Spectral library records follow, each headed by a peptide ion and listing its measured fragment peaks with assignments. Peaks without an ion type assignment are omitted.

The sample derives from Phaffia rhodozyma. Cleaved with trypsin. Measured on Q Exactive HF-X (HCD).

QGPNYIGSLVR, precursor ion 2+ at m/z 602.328
136.076 = 15 Y immonium
143.118 = 7 IG-CO internal
168.077 = 16 b2-H2O
169.060 = 5 b2-NH3
171.113 = 6 IG internal
175.119 = 36 y1
186.087 = 13 b2
212.103 = 21 PN internal
375.165 = 10 PNY internal
380.156 = 26 b4-NH3
387.271 = 12 y3
474.302 = 7 y4
509.788 = 18 y9++
531.325 = 86 y5
543.219 = 38 b5-NH3
593.322 = 100 parent-H2O++
644.408 = 55 y6
807.471 = 29 y7
921.510 = 9 y8
1018.567 = 25 y9
1075.586 = 6 y10
Certainty: very high

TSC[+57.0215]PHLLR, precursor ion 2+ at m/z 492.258
110.072 = 4 H immonium
133.043 = 54 C(cam) immonium
158.092 = 2 y1-NH3
161.092 = 14 a2
171.076 = 4 b2-H2O
175.119 = 19 y1
189.087 = 10 b2
207.124 = 2 PH-CO internal
235.119 = 8 PH internal
248.070 = 4 SC[+57.0215] internal
269.676 = 23 y4++
288.203 = 8 y2
318.203 = 23 y5++
331.107 = 11 b3-H2O
348.203 = 2 PHL internal
349.117 = 2 b3
389.706 = 6 y6-NH3++
398.218 = 19 y6++
401.287 = 13 y3
441.734 = 7 y7++
483.252 = 4 parent-H2O++
538.346 = 14 y4
583.228 = 2 b5
618.374 = 4 y5-NH3
635.399 = 100 y5
795.430 = 22 y6
882.461 = 4 y7
Certainty: very high

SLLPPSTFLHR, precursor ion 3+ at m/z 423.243
120.081 = 19 F immonium
173.128 = 100 a2
175.119 = 21 y1
183.149 = 11 LP-CO internal
201.123 = 57 b2
211.144 = 9 LP internal
318.843 = 10 y8+++
429.235 = 39 y7++
477.761 = 76 y8++
673.376 = 13 y5
760.408 = 20 y6
857.461 = 53 y7
1180.684 = 8 y10
Certainty: very high

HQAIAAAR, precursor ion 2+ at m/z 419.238
110.072 = 100 H immonium
112.087 = 4 R-NH3 immonium
158.092 = 11 y1-NH3
175.119 = 52 y1
248.114 = 4 b2-H2O
249.098 = 12 b2-NH3
266.125 = 25 b2
319.151 = 5 b3-H2O
337.162 = 5 b3
388.230 = 4 y4
410.724 = 47 parent-NH3++
450.246 = 4 b4
501.314 = 6 y5
572.351 = 25 y6
700.410 = 22 y7
Certainty: very high

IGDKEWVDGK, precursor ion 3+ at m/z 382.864
129.102 = 98 y1-H2O
130.086 = 36 y1-NH3
143.118 = 7 a2
147.113 = 25 y1
159.092 = 11 W immonium
186.124 = 16 y2-H2O
187.107 = 8 y2-NH3
204.134 = 100 y2
301.150 = 10 y3-H2O
319.161 = 41 y3
418.229 = 16 y4
422.714 = 7 y7-NH3++
430.193 = 22 GDKE internal
431.226 = 19 y7++
488.739 = 8 y8++
508.246 = 14 y9-H2O++
517.251 = 52 y9++
604.309 = 34 y5
715.341 = 18 y6-H2O
733.351 = 29 y6
Certainty: very high

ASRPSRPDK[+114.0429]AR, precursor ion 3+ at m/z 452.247
112.087 = 10 R-NH3 immonium
131.081 = 9 a2
159.077 = 10 b2
175.119 = 22 y1
246.156 = 6 y2
315.177 = 15 b3
328.185 = 25 b6++
347.524 = 5 y8+++
350.690 = 13 y5++
425.220 = 4 b8-H2O++
434.225 = 57 b8++
446.244 = 43 parent-H2O+++
446.574 = 78 parent-NH3+++
472.256 = 4 y7++
488.293 = 38 y3
511.779 = 6 y8-H2O++
512.270 = 10 y8-NH3++
520.783 = 100 y8++
553.272 = 5 PSRPD internal
555.295 = 7 b9++
581.806 = 5 b10-H2O++
590.321 = 19 y9-NH3++
603.320 = 9 y4
633.836 = 48 y10-NH3++
638.338 = 10 b6-NH3
700.373 = 31 y5
Certainty: very high